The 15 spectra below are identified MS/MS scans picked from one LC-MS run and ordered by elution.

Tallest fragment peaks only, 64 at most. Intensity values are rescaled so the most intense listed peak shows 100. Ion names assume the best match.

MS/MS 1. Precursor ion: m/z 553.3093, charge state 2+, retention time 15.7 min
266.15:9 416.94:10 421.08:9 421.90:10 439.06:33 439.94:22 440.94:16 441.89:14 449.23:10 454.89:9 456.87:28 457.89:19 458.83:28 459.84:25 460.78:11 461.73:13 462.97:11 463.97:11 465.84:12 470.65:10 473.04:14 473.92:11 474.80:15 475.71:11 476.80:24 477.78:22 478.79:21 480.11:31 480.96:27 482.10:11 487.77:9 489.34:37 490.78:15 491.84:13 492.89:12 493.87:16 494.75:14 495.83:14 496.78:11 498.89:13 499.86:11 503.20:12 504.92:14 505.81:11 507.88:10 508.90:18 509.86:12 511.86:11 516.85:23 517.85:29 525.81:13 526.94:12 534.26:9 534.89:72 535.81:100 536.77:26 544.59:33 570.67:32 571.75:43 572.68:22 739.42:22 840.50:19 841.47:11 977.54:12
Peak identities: 489.34 y8++ | 544.59 precursor-H2O++ | 739.42 y6 | 840.50 y7 | 977.54 y8 | 266.15 b2
Leading candidate: KHTPHKETK
Estimated confidence: 90%
Competing matches: nothing close
Theoretical neutral mass: 1104.6040 Da
Backbone bonds with an ion: 3 of 8
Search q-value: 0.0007
Measured neutral mass: 1104.604 Da
Order taken from the database: P4-K9

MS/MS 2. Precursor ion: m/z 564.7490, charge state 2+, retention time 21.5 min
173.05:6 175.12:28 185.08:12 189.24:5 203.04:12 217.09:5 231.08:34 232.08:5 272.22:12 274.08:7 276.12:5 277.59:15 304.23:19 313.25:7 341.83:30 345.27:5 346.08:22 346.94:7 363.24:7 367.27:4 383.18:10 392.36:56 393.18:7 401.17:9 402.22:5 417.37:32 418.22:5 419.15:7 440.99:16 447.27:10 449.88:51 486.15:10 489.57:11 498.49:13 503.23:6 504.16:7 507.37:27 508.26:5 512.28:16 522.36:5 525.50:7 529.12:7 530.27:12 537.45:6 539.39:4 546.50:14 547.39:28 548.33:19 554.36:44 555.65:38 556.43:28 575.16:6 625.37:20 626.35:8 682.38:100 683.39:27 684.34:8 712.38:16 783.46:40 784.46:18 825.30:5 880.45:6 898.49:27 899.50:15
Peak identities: 682.38 y6 | 392.36 y7++ | 449.88 y8++ | 554.36 y4 | 783.46 y7 | 555.65 precursor-H2O++ | 231.08 b2 | 417.37 y3 | 341.83 y6++ | 175.12 y1 | 898.49 y8 | 683.39 y6 isotope | 507.37 y9++ | 346.08 b3 | 625.37 y5 | 304.23 y2 | 784.46 y7 isotope | 712.38 b7 | 899.50 y8 isotope | 203.04 a2 | 486.15 b5-H2O | 447.27 b4 | 626.35 y5 isotope | 419.15 a4 | 504.16 b5 | 313.25 y5++ | 880.45 y8-H2O | 575.16 b6 | 418.22 y3 isotope | 825.30 b8
Leading candidate: DDDTGAHIER
Estimated confidence: 99%
Competing matches: nothing close
Theoretical neutral mass: 1127.4843 Da
Backbone bonds with an ion: 9 of 9
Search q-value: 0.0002
Measured neutral mass: 1127.483 Da
Order taken from the database: none

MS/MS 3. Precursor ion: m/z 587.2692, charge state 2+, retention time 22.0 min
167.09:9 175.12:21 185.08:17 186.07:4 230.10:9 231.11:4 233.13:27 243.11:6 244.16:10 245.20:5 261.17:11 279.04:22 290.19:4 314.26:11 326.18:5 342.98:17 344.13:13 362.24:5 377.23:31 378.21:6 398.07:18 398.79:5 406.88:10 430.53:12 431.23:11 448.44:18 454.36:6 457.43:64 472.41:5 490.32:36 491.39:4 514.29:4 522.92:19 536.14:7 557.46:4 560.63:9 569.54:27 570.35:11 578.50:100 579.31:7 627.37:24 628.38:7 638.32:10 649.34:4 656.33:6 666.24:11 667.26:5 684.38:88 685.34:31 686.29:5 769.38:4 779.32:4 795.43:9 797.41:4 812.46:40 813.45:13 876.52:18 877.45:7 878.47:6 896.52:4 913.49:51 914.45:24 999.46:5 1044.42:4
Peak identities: 578.50 precursor-H2O++ | 684.38 y6 | 457.43 y8++ | 913.49 y8 | 812.46 y7 | 490.32 y4 | 377.23 y3 | 685.34 y6 isotope | 233.13 a2 | 914.45 y8 isotope | 627.37 y5 | 175.12 y1 | 522.92 y9++ | 448.44 y8-H2O++ | 342.98 y6++ or b6++ | 813.45 y7 isotope | 666.24 b6-H2O | 261.17 b2 | 314.26 y5++ | 406.88 y7++ | 244.16 b2-NH3 | 795.43 y7-NH3 | 628.38 y5 isotope | 243.11 b2-H2O | 656.33 a6 | 378.21 y3 isotope | 999.46 b9 | 362.24 b3 | 797.41 b7 | 491.39 y4 isotope | 779.32 b7-H2O | 896.52 y8-NH3 | 1044.42 y9 | 769.38 a7 | 290.19 y2
Leading candidate: EMTQGHLSDR
Estimated confidence: 99%
Competing matches: nothing close
Theoretical neutral mass: 1172.5244 Da
Backbone bonds with an ion: 9 of 9
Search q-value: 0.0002
Measured neutral mass: 1172.524 Da
Order taken from the database: none

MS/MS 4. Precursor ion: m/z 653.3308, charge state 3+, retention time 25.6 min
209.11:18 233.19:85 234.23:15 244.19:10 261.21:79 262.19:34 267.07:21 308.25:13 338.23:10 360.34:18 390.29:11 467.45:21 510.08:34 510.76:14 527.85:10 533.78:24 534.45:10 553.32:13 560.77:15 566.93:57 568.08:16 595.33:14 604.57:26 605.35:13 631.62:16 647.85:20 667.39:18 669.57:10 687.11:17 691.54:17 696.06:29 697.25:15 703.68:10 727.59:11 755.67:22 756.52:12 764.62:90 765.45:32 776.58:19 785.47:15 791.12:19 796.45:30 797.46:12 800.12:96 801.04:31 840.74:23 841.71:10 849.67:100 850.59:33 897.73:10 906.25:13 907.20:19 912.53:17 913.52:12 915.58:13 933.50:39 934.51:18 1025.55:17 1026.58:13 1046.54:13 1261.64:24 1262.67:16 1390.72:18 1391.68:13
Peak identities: 849.67 y14++ | 800.12 y13++ | 764.62 y12++ | 233.19 a2 | 261.21 b2 | 566.93 y14+++ | 933.50 y7 | 510.08 y12+++ | 262.19 y2 | 796.45 y6 | 696.06 y11++ | 1261.64 y10 | 533.78 y13+++ | 467.45 y7++ | 791.12 y13-H2O++ | 1390.72 y11 | 934.51 y7 isotope | 360.34 b3 | 667.39 y5 | 912.53 b8 | 1025.55 b9 | 1262.67 y10 isotope | 631.62 y10++ | 1391.68 y11 isotope | 906.25 y15++ | 1046.54 y8 | 553.32 y4 | 1026.58 b9 isotope | 797.46 y6 isotope | 913.52 b8 isotope | 390.29 y3 | 244.19 y2-H2O or b2-NH3 | 703.68 b12++
Leading candidate: FLVAHETNIHENYKDK
Estimated confidence: 99%
Competing matches: nothing close
Theoretical neutral mass: 1956.9694 Da
Backbone bonds with an ion: 13 of 15
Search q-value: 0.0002
Measured neutral mass: 1956.971 Da
Order taken from the database: T7-N8, D15-K16

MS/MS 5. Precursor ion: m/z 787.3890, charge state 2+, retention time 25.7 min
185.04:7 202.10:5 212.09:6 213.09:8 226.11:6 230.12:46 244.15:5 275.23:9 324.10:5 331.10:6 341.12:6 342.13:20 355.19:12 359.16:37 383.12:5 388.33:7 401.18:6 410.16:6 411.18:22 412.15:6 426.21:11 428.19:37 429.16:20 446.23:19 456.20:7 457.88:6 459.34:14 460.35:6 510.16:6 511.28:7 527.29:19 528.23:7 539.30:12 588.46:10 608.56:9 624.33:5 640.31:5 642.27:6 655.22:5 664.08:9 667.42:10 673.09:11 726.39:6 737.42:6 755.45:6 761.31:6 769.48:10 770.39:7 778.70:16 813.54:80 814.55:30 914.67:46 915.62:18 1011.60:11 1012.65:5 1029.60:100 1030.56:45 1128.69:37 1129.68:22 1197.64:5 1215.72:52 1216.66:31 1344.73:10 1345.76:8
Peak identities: 1029.60 y9 | 813.54 y7 | 1215.72 y11 | 914.67 y8 | 230.12 b2 | 1030.56 y9 isotope | 1128.69 y10 | 359.16 b3 | 428.19 b4-H2O | 1216.66 y11 isotope | 814.55 y7 isotope | 1129.68 y10 isotope | 342.13 b3-NH3 | 527.29 b5-H2O | 446.23 b4 | 915.62 y8 isotope | 778.70 precursor-H2O++ | 459.34 y4 | 673.09 y12++ | 1011.60 y9-H2O | 1344.73 y12 | 588.46 y5 | 608.56 y11++ | 275.23 y2 | 664.08 y12-H2O++ | 1345.76 y12 isotope | 213.09 b2-NH3 | 388.33 y3 | 341.12 b3-H2O | 331.10 a3 | 212.09 b2-H2O | 457.88 y8++ | 761.31 b7 | 642.27 b6-H2O | 202.10 a2 | 1197.64 y11-H2O
Leading candidate: DNESVDTPQEALKK
Estimated confidence: 99%
Competing matches: nothing close
Theoretical neutral mass: 1572.7631 Da
Backbone bonds with an ion: 10 of 13
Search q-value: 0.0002
Measured neutral mass: 1572.763 Da
Order taken from the database: D1-N2, P8-Q9

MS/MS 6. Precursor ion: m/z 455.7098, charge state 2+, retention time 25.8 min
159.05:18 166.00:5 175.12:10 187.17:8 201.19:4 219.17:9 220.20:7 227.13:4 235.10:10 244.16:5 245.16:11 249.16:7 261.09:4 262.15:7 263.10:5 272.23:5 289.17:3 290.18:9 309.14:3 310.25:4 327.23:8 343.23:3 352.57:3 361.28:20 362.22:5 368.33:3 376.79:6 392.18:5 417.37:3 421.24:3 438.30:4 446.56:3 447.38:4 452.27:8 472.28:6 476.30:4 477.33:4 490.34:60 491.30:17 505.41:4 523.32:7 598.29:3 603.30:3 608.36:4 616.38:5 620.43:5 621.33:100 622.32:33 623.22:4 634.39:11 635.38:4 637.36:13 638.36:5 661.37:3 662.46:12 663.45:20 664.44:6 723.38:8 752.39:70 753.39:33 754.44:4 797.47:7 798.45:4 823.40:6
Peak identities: 621.33 y5 | 752.39 y6 | 490.34 y4 | 622.32 y5 isotope | 753.39 y6 isotope | 361.28 y3 | 159.05 b2 | 491.30 y4 isotope | 245.16 y2-NH3 | 175.12 y1 | 290.18 b3 | 472.28 y4-H2O | 823.40 y7 | 362.22 y3 isotope | 272.23 b3-H2O | 244.16 y2-H2O | 603.30 y5-H2O | 343.23 y3-H2O | 421.24 b4
Leading candidate: SAMMEVSR
Estimated confidence: 99%
Competing matches: nothing close
Theoretical neutral mass: 909.4048 Da
Backbone bonds with an ion: 6 of 7
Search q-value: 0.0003
Measured neutral mass: 909.405 Da
Order taken from the database: V6-S7

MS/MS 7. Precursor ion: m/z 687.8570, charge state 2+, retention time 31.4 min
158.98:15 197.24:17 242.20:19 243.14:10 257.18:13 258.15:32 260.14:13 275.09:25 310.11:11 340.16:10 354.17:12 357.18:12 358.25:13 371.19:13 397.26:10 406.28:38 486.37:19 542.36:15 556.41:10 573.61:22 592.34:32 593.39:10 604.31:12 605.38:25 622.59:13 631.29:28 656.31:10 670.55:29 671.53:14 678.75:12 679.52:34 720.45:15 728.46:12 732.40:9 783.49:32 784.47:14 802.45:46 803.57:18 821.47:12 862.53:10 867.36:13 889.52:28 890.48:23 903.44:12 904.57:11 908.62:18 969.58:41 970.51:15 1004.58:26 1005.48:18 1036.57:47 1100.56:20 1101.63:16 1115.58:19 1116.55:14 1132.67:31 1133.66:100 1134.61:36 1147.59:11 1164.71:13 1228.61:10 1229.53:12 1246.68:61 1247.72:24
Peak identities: 1133.66 y9 | 1246.68 y10 | 802.45 y6 | 969.58 b8 | 406.28 y3 | 1134.61 y9 isotope | 783.49 b7 | 592.34 y4 | 670.55 b6 | 889.52 y7 | 1004.58 y8 | 275.09 y2 | 1247.72 y10 isotope | 1100.56 b9 | 486.37 b4 | 1115.58 y9-H2O | 242.20 b2 | 1005.48 y8 isotope | 803.57 y6 isotope | 1101.63 b9 isotope | 970.51 b8 isotope | 671.53 b6 isotope | 784.47 b7 isotope | 371.19 b3 | 257.18 y2-H2O | 354.17 b3-NH3 | 593.39 y4 isotope | 1228.61 b10 | 556.41 b5-NH3
Leading candidate: KIEDSPLWMQK
Estimated confidence: 99%
Competing matches: nothing close
Theoretical neutral mass: 1373.7013 Da
Backbone bonds with an ion: 10 of 10
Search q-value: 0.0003
Measured neutral mass: 1373.699 Da
Order taken from the database: none

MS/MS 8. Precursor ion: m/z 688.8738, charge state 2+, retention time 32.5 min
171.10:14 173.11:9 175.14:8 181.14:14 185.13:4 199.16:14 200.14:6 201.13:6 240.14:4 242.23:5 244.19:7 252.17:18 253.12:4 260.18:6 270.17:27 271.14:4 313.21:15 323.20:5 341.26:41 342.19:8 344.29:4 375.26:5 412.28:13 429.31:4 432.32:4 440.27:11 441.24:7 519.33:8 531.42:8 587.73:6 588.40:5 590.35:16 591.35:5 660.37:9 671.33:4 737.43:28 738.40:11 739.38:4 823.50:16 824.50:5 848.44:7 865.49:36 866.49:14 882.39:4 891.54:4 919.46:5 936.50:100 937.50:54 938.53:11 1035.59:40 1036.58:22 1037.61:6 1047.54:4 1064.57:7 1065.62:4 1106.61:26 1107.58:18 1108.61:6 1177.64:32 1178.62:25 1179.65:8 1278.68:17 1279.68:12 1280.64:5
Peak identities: 936.50 y8 | 937.50 y8 isotope | 823.50 y7 | 313.21 b3 | 412.28 y7++ | 660.37 y6 | 531.42 y5 | 1064.57 y9 | 260.18 y2 | 242.23 y2-H2O | 824.50 y7 isotope | 375.26 y3 | 919.46 y8-NH3 | 1065.62 y9 isotope | 185.13 b2 | 1047.54 y9-NH3
Leading candidate: LAQQLYEGVDIK
Estimated confidence: 99%
Competing matches: nothing close
Theoretical neutral mass: 1375.7347 Da
Backbone bonds with an ion: 8 of 11
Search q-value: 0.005
Measured neutral mass: 1375.733 Da
Order taken from the database: L1-A2, G8-V9, I11-K12

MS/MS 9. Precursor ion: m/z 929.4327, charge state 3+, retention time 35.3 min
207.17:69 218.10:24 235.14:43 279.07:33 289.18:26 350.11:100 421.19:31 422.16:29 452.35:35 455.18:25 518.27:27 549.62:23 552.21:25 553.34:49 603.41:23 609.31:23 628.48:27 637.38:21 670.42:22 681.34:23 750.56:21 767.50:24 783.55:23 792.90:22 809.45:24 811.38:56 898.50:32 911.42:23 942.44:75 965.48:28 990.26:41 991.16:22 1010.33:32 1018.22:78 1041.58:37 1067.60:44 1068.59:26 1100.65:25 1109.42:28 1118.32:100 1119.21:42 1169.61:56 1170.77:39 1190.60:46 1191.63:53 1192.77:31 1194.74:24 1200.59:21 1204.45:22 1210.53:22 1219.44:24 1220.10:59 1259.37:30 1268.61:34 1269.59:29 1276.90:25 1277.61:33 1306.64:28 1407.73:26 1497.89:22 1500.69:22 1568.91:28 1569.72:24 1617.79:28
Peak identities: 1118.32 y22++ | 350.11 b3 | 1018.22 y20++ | 942.44 y8 | 207.17 a2 | 1169.61 y10 | 811.38 y7 | 553.34 y5 | 1067.60 y21++ | 235.14 b2 | 1170.77 y10 isotope | 1041.58 y9 | 452.35 y4 | 1268.61 y11 | 421.19 b4 | 1269.59 y11 isotope | 1568.91 y15 | 1617.79 b17 | 289.18 y3 | 552.21 b5 | 1276.90 y25++ | 1569.72 y15 isotope | 1219.44 y24++ | 809.45 b8 or b17++ | 218.10 y2 | 670.42 y12++ | 1500.69 b16-H2O | 1497.89 y14 | 1200.59 b12-H2O
Leading candidate: AYDAMTVGTGNHAASAVQVMEETYAAK
Estimated confidence: 99%
Competing matches: nothing close
Theoretical neutral mass: 2785.2687 Da
Backbone bonds with an ion: 18 of 26
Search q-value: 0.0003
Measured neutral mass: 2785.276 Da
Order taken from the database: A1-Y2, G8-H12, A14-S15, A26-K27

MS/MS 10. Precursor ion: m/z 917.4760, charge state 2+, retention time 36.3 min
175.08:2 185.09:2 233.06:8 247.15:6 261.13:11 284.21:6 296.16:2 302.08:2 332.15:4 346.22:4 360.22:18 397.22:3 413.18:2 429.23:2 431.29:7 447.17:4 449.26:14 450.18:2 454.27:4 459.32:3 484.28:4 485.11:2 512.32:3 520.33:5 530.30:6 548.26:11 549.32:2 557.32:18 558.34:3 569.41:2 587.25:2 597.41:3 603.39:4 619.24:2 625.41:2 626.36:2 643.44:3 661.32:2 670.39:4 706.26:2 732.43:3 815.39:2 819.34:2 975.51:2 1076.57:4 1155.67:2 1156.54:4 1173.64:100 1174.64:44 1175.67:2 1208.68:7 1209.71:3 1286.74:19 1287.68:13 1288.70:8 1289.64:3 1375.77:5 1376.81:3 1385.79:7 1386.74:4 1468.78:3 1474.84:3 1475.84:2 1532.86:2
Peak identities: 1173.64 y10 | 1174.64 y10 isotope | 1286.74 y11 | 449.26 b4 | 1287.68 y11 isotope | 548.26 b5 | 1385.79 y12 | 431.29 b4-H2O | 530.30 b5-H2O | 284.21 b3-H2O | 520.33 a5 | 1386.74 y12 isotope | 1156.54 y10-NH3 | 603.39 y5 | 1076.57 y9 | 732.43 y6 | 643.44 b6-H2O | 185.09 b2-H2O | 1155.67 y10-H2O | 302.08 b3 | 450.18 b4 isotope | 549.32 b5 isotope | 975.51 y8 | 1532.86 y13 | 661.32 b6
Leading candidate: TTVM(ox)VIPTNEELMIAR
Estimated confidence: 99%
Competing matches: nothing close
Theoretical neutral mass: 1832.9376 Da
Backbone bonds with an ion: 8 of 15
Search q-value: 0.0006
Measured neutral mass: 1832.937 Da
Order taken from the database: T1-V3, N9-E10, L12-R16

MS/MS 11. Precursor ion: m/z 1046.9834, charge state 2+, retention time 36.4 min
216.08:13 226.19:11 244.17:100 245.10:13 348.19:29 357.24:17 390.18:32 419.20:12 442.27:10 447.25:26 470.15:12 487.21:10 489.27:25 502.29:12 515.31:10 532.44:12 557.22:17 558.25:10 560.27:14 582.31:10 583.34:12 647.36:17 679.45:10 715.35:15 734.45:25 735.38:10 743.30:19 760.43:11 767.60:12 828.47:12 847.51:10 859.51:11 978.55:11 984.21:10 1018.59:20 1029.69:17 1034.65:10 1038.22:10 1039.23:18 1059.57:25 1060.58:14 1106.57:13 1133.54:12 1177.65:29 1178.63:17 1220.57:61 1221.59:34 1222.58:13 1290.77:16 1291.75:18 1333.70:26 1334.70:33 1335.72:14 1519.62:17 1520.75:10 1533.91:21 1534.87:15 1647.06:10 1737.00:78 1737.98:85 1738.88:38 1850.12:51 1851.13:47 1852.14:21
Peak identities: 244.17 b2 | 1220.57 y13 | 1850.12 y18 | 1851.13 y18 isotope | 1221.59 y13 isotope | 390.18 y4 | 1333.70 y14 | 489.27 y5 | 734.45 y8 | 1018.59 y11 | 743.30 b6-NH3 | 647.36 y7 | 557.22 b5-NH3 | 216.08 a2 | 1133.54 y12 | 226.19 b2-H2O | 760.43 b6 or y15++ | 1038.22 precursor-H2O++ | 847.51 y9 | 735.38 y8 isotope | 442.27 b4-H2O
Leading candidate: GWESNWISDGNLSGTVGEGK
Estimated confidence: 99%
Competing matches: nothing close
Theoretical neutral mass: 2091.9498 Da
Backbone bonds with an ion: 10 of 19
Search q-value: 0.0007
Measured neutral mass: 2091.952 Da
Order taken from the database: G1-W2, E3-W6, G10-N11, G14-T15, G17-K20

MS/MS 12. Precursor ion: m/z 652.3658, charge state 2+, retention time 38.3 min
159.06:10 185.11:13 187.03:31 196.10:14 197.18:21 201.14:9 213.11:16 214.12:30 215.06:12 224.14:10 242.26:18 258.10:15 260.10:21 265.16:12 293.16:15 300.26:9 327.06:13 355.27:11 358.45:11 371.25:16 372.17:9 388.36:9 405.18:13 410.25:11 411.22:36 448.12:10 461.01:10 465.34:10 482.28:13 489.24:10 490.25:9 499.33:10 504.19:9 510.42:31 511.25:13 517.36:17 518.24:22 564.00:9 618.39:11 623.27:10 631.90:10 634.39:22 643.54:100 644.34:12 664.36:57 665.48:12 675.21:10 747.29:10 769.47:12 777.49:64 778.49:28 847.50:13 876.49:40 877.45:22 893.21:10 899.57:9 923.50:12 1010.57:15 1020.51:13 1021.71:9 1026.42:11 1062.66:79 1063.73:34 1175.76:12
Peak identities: 643.54 precursor-H2O++ | 1062.66 y9 | 777.49 y6 | 664.36 y5 | 876.49 y7 | 411.22 b4-NH3 | 1063.73 y9 isotope | 214.12 a2 | 778.49 y6 isotope | 877.45 y7 isotope | 260.10 y2 | 242.26 b2 or y2-H2O | 517.36 y4 | 371.25 y3-NH3 | 665.48 y5 isotope | 1175.76 y10 | 769.47 b7-H2O | 410.25 b4-H2O | 499.33 y4-H2O or a5 | 224.14 b2-H2O | 388.36 y3 | 899.57 b8-NH3
Leading candidate: QLGEVLFEQLK
Estimated confidence: 99%
Competing matches: nothing close
Theoretical neutral mass: 1302.7184 Da
Backbone bonds with an ion: 8 of 10
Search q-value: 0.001
Measured neutral mass: 1302.717 Da
Order taken from the database: G3-E4, L10-K11

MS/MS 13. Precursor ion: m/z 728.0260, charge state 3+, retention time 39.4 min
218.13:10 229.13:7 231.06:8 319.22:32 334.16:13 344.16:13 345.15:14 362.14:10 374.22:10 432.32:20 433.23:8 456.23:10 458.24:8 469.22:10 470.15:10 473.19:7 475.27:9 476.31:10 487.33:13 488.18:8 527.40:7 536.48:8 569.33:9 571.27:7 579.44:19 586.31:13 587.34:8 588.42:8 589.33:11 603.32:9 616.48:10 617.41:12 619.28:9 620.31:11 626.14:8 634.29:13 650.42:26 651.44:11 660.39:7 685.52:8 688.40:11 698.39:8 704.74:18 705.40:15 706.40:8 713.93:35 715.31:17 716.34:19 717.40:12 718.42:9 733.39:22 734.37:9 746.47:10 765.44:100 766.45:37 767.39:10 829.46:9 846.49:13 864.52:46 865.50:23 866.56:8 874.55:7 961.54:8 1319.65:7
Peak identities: 765.44 y7 | 864.52 y8 | 766.45 y7 isotope | 319.22 y3 | 650.42 y6 | 865.50 y8 isotope | 733.39 b7 | 432.32 y4 | 716.34 b7-NH3 or y13-H2O++ | 579.44 y5 | 715.31 b7-H2O | 705.40 a7 | 487.33 b5 | 846.49 b8 | 634.29 b6 | 651.44 y6 isotope | 218.13 y2 | 469.22 b5-H2O | 734.37 b7 isotope | 829.46 b8-NH3 | 961.54 b9 | 1319.65 y12-NH3
Leading candidate: LGSNDFVIDDNQVDAFITAK
Estimated confidence: 99%
Competing matches: nothing close
Theoretical neutral mass: 2181.0590 Da
Backbone bonds with an ion: 12 of 19
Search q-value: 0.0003
Measured neutral mass: 2181.056 Da
Order taken from the database: L1-D5, D10-Q12, A19-K20

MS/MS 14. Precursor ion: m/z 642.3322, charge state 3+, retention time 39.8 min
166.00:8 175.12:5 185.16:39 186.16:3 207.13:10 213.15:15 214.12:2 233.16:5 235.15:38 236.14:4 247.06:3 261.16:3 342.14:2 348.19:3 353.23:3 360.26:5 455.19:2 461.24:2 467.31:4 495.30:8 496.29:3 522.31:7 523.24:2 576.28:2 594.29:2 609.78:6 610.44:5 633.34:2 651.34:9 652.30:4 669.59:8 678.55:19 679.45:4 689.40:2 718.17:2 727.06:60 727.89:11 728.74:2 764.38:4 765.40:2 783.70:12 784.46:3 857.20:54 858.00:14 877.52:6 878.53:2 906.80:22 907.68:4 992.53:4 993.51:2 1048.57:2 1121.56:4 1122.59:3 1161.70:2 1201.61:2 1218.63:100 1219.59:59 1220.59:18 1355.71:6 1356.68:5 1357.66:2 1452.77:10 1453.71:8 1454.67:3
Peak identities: 1218.63 y10 | 727.06 y12++ | 1219.59 y10 isotope | 857.20 y14++ | 185.16 a2 | 906.80 y15++ | 678.55 y11++ | 213.15 b2 | 783.70 y13++ | 1452.77 y12 | 651.34 y5 | 1453.71 y12 isotope | 669.59 y11-H2O++ | 522.31 y4 | 609.78 y10++ | 877.52 y7 | 1355.71 y11 | 1356.68 y11 isotope | 175.12 y1 | 360.26 b3 | 764.38 y6 | 467.31 b8++ | 992.53 y8 | 1121.56 y9 | 652.30 y5 isotope | 1122.59 y9 isotope | 1201.61 y10-NH3 | 878.53 y7 isotope | 1161.70 b10 | 993.51 y8 isotope | 1048.57 b9 | 523.24 y4 isotope | 765.40 y6 isotope
Leading candidate: IVFLPHPEDLIETMDR
Estimated confidence: 99%
Competing matches: nothing close
Theoretical neutral mass: 1923.9764 Da
Backbone bonds with an ion: 13 of 15
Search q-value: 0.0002
Measured neutral mass: 1923.975 Da
Order taken from the database: T13-D15

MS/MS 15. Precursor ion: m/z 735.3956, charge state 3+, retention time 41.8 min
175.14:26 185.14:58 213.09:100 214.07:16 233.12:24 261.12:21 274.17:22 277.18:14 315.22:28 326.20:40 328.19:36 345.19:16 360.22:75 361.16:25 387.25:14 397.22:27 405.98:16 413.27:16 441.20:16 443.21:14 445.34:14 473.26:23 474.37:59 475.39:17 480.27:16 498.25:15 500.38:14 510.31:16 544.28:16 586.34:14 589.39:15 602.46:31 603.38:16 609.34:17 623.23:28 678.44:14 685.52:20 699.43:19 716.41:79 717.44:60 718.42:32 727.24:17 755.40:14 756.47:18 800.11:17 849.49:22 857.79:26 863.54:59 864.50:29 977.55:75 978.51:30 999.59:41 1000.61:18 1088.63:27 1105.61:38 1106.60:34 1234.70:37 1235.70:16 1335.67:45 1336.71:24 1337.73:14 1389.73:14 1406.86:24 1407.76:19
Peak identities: 213.09 b2 | 716.41 y6 | 977.55 y8 | 360.22 b3 | 863.54 y7 | 474.37 y4 | 185.14 a2 | 1335.67 y11 | 1105.61 y9 | 1234.70 y10 | 1106.60 y9 isotope | 602.46 y5 | 978.51 y8 isotope | 864.50 y7 isotope | 175.14 y1 | 361.16 b3 isotope | 1336.71 y11 isotope | 1406.86 y12 | 473.26 b4 | 274.17 y2 | 685.52 b6 | 1407.76 y12 isotope | 699.43 y6-NH3 | 475.39 y4 isotope | 544.28 y9-H2O++ | 603.38 y5 isotope | 1235.70 y10 isotope | 445.34 a4 | 387.25 y3 | 1389.73 y12-NH3
Leading candidate: VLFLPDIATEQNFNQSLVR
Estimated confidence: 99%
Competing matches: nothing close
Theoretical neutral mass: 2203.1637 Da
Backbone bonds with an ion: 16 of 18
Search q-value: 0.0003
Measured neutral mass: 2203.165 Da
Order taken from the database: V1-L2, P5-D6

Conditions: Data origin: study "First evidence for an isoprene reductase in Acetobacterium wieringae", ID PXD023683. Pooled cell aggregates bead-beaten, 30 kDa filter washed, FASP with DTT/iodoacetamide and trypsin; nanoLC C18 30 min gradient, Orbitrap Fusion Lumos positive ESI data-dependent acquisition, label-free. Sample details: organism: enrichment culture (Acetobacterium wieringae and Comamonas sp.); material: cells; medium: H2/bicarbonate minimal medium; treatment: isoprene; time: 10 days. Protein digestion was performed with trypsin. MS instrument: Orbitrap Fusion Lumos | fragmentation: HCD. The fragment scans are low resolution (about ±0.5 m/z).